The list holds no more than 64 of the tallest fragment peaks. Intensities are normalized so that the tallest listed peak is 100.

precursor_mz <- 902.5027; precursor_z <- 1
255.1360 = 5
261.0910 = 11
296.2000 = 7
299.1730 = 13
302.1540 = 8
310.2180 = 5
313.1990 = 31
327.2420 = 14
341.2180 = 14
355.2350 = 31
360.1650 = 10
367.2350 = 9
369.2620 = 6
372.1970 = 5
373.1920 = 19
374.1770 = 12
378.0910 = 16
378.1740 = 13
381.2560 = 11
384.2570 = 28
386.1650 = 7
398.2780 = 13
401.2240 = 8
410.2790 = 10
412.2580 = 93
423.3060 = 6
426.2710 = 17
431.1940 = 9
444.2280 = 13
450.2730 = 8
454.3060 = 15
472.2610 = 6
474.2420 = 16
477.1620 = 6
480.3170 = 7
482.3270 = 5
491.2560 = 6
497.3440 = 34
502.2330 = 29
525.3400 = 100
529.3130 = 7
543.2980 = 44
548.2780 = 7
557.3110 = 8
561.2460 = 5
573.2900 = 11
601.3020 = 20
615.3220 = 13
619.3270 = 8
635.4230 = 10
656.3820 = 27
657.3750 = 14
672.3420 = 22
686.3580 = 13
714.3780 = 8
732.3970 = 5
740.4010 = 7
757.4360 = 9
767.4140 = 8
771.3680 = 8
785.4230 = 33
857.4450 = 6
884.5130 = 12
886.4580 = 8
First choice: VAIAGLMEV
Probability correct: 90%
Competing matches: IGQILMEV (prob. 10%)
Modifications: none; Chemical formula: C40H71N9O12S; Precursor mass error: +1.3 ppm; Explained intensity: 51%; From protein: Helicase MOV-10 (MOV10, Q9HCE1); Protein positions: 657-665; Taxon: Homo sapiens; Observed mass: 901.495 Da
Annotated peaks, taking the likeliest candidate: 302.1540: int GLM; 327.2420: a4; 355.2350: b4; 360.1650: y3-H2O; 373.1920: int AGLM; 374.1770: int LME; 378.1740: y3; 384.2570: a5; 412.2580: b5; 431.1940: int GLME; 491.2560: y4; 497.3440: a6; 525.3400: b6; 548.2780: y5; 601.3020: y6-H2O; 656.3820: b7; 657.3750: b7 isotope; 714.3780: y7-H2O; 732.3970: y7; 757.4360: a8; 767.4140: b8-H2O; 785.4230: b8

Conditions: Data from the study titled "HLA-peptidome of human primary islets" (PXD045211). The sample was prepared from Homo sapiens. Experimental condition: material: pancreatic islets; clinical group: non-diabetic donor; treatment: none (untreated); extract: HLA class I-bound peptides (W6/32 immunoprecipitation). A protease was not used on the sample before the peptides were measured. Instrument | timsTOF SCP.